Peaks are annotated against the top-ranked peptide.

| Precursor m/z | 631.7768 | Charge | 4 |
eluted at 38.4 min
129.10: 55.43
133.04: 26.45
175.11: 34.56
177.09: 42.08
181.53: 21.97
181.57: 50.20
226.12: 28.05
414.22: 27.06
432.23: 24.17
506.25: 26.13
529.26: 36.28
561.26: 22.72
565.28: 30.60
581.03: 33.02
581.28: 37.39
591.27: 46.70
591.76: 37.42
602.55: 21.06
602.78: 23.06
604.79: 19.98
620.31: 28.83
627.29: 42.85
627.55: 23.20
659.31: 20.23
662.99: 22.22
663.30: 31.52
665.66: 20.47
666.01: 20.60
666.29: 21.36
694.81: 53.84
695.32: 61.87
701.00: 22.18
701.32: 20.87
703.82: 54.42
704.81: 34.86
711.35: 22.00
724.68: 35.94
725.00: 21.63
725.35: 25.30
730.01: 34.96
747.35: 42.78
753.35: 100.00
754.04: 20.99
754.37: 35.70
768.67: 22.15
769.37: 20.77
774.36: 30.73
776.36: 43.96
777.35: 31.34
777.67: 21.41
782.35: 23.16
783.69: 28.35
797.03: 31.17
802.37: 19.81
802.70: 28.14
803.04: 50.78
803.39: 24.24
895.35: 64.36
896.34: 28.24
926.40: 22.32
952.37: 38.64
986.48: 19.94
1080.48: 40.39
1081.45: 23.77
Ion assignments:
m/z 177.09: y2
m/z 226.12: internal-PGA
m/z 506.25: b3
m/z 591.27: b9++
m/z 659.31: b11-H2O++
m/z 663.30: b17+++
m/z 666.29: b4
m/z 694.81: b12-H2O++
m/z 695.32: b12-NH3++
m/z 701.00: b18+++
m/z 703.82: b12++
m/z 730.01: b19+++
m/z 753.35: b13++
m/z 895.35: b6
m/z 952.37: b7
m/z 1080.48: b8
Proposed peptides:
- RYWC(+57.02)NDGKTPGAVNAC(+57.02)HLSC(+57.02)SA (prob. 0.99)
Modifications: carbamidomethylation on C4, carbamidomethylation on C16 and carbamidomethylation on C20
Formula: C104H158N34O34S3
Precursor mass error: -2.4 ppm
Cleavages seen: 12 of 21
Source protein: Lysozyme C (LYZ, P61626)
Position in protein: 80-101
Taxon: Homo sapiens
Precursor neutral mass: 2523.078 Da
Residues the ladder does not order: R1-W3, N5-D6, P10-A12, N14-H17, S21-A22

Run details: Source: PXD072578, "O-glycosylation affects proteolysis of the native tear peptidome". The sample originates from Homo sapiens. Experimental condition: material: tear fluid; extract: endogenous peptides (10 kDa filtrate). No protease digestion was performed before the peptides were measured. Note that the data were acquired on Orbitrap Eclipse with HCD fragmentation.